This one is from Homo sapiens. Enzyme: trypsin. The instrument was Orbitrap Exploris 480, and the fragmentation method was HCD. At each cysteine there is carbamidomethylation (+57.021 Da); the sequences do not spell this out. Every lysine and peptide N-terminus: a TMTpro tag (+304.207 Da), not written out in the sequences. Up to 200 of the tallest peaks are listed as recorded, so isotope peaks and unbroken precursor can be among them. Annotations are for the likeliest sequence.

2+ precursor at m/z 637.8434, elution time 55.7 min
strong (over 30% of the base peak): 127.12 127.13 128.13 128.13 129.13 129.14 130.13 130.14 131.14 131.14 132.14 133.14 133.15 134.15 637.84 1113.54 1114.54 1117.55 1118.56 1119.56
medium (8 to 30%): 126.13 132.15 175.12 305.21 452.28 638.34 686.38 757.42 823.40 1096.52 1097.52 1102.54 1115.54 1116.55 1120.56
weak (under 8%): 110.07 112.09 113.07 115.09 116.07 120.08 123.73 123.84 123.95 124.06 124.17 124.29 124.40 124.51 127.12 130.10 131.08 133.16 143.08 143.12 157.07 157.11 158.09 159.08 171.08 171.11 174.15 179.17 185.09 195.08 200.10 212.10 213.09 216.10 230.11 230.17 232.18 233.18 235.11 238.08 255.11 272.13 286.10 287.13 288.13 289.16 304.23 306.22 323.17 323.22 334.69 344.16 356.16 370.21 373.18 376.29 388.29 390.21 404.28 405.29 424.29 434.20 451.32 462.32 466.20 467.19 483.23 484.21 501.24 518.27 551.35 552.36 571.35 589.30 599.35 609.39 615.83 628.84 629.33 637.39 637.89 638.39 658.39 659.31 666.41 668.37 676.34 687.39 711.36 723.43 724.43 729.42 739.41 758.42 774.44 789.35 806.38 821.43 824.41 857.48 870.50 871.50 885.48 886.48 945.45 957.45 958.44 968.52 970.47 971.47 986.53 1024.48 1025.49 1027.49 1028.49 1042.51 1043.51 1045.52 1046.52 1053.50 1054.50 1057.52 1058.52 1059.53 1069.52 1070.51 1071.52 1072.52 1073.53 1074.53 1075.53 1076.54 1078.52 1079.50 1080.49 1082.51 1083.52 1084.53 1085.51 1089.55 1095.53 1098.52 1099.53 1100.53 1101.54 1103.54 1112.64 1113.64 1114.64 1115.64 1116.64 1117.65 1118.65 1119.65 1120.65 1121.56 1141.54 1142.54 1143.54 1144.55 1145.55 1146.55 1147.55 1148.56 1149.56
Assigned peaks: 175.12 [y_1 +R], 289.16 [y_2 +N], 390.21 [y_3 +T], 518.27 [y_4 +Q], 589.30 [y_5 +A], 676.34 [y_6 +S], 823.40 [y_7 +F], 452.28 [b_1 +F], 599.35 [b_2 +F], 686.38 [b_3 +S], 757.42 [b_4 +A], 885.48 [b_5 +Q], 986.53 [b_6 +T], 157.11 [y_1-H2O], 158.09 [y_1-NH3], 272.13 [y_2-NH3], 373.18 [y_3-NH3], 501.24 [y_4-NH3], 659.31 [y_6-NH3], 806.38 [y_7-NH3], 668.37 [b_3-H2O], 739.41 [b_4-H2O], 968.52 [b_6-H2O], 424.29 [a_1], 571.35 [a_2], 658.39 [a_3], 729.42 [a_4], 857.48 [a_5], 628.84 [prec-H2O²⁺], 629.33 [prec-NH3²⁺], 637.84 [prec²⁺], 287.13 [int. SAQ], 344.16 [int. QTN], 434.20 [int. FSAQ], 112.09 [immonium R-NH3], 120.08 [immonium F], 305.21 [whole tag], 126.13 [reporter], 127.12 [reporter], 127.13 [reporter], 128.13 [reporter], 128.13 [reporter], 129.13 [reporter], 129.14 [reporter], 130.13 [reporter], 130.14 [reporter], 131.14 [reporter], 131.14 [reporter], 132.14 [reporter], 132.15 [reporter], 133.14 [reporter], 133.15 [reporter], 133.16 [reporter], 134.15 [reporter], 306.22 [whole tag iso1], 638.34 [prec²⁺ iso1], 687.39 [b_3 iso1], 758.42 [b_4 iso1], 824.41 [y_7 iso1], 886.48 [b_5 iso1]
Candidates, best first:
#1 FFSAQTNR - 99%
Bonds covered: 7 of 7
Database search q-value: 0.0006
From protein: Kallistatin (SERPINA4, P29622)
Protein positions: 387-394
Order taken from the database: none